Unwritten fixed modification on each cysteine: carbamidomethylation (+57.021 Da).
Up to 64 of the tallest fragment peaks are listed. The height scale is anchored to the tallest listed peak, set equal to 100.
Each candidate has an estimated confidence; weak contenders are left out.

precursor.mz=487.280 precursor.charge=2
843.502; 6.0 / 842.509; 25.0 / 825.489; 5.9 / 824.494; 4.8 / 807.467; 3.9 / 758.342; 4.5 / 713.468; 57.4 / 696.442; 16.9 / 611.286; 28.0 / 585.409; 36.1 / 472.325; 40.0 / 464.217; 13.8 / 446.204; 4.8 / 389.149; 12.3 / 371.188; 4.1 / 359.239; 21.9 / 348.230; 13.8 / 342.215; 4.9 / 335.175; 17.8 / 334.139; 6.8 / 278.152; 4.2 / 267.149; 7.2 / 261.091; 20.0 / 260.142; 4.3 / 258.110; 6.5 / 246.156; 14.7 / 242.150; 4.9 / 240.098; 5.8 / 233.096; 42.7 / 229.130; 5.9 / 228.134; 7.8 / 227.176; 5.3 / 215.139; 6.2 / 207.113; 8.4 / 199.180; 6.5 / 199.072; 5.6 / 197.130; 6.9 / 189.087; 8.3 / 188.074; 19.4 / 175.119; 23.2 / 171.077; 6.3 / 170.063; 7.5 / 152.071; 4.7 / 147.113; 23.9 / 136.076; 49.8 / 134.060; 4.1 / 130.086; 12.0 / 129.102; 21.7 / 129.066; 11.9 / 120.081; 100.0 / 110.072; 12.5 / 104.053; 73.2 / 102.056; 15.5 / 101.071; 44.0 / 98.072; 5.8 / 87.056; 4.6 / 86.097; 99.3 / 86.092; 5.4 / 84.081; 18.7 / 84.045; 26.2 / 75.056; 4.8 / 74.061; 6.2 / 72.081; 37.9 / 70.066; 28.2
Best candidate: MEQLLLAR
Match probability: 0.99
Molecular formula: C42H76N12O12S
Calculated mass: 972.5426 Da
Explained intensity: 53%
Protein match: PTS system sorbose subfamily IIB component (ANACAC_01968, B0MEH3)
Location: 1-8
Order not shown by the fragments: none
Peak assignments:
843.502; 6.0 <none> / 842.509; 25.0 <y7> / 825.489; 5.9 <y7-NH3> / 824.494; 4.8 <y7-H2O> / 807.467; 3.9 <none> / 758.342; 4.5 <none> / 713.468; 57.4 <y6> / 696.442; 16.9 <y6-NH3> / 611.286; 28.0 <none> / 585.409; 36.1 <y5> / 472.325; 40.0 <y4> / 464.217; 13.8 <none> / 446.204; 4.8 <none> / 389.149; 12.3 <b3> / 371.188; 4.1 <none> / 359.239; 21.9 <y3> / 348.230; 13.8 <none> / 342.215; 4.9 <y3-NH3> / 335.175; 17.8 <none> / 334.139; 6.8 <none> / 278.152; 4.2 <none> / 267.149; 7.2 <none> / 261.091; 20.0 <b2> / 260.142; 4.3 <none> / 258.110; 6.5 <int(EQ)> / 246.156; 14.7 <y2> / 242.150; 4.9 <int(QL)> / 240.098; 5.8 <int(EQ-H2O)> / 233.096; 42.7 <a2> / 229.130; 5.9 <y2-NH3> / 228.134; 7.8 <none> / 227.176; 5.3 <int(LL)> / 215.139; 6.2 <none> / 207.113; 8.4 <none> / 199.180; 6.5 <int(LL-CO)> / 199.072; 5.6 <none> / 197.130; 6.9 <none> / 189.087; 8.3 <none> / 188.074; 19.4 <none> / 175.119; 23.2 <y1> / 171.077; 6.3 <none> / 170.063; 7.5 <none> / 152.071; 4.7 <none> / 147.113; 23.9 <none> / 136.076; 49.8 <none> / 134.060; 4.1 <none> / 130.086; 12.0 <none> / 129.102; 21.7 <none> / 129.066; 11.9 <none> / 120.081; 100.0 <none> / 110.072; 12.5 <none> / 104.053; 73.2 <imm. M> / 102.056; 15.5 <imm. E> / 101.071; 44.0 <imm. Q> / 98.072; 5.8 <none> / 87.056; 4.6 <none> / 86.097; 99.3 <imm. L/I> / 86.092; 5.4 <none> / 84.081; 18.7 <none> / 84.045; 26.2 <imm. E-H2O> / 75.056; 4.8 <none> / 74.061; 6.2 <none> / 72.081; 37.9 <none> / 70.066; 28.2 <none>

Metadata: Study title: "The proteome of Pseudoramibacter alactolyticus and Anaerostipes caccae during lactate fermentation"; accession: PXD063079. The study's record names Anaerostipes caccae and Pseudoramibacter alactolyticus. Recorded for this sample: material: cells; time: mid-exponential phase. Digestion of the proteins employed trypsin. Peptides were fragmented with HCD and the spectra were recorded on Q Exactive.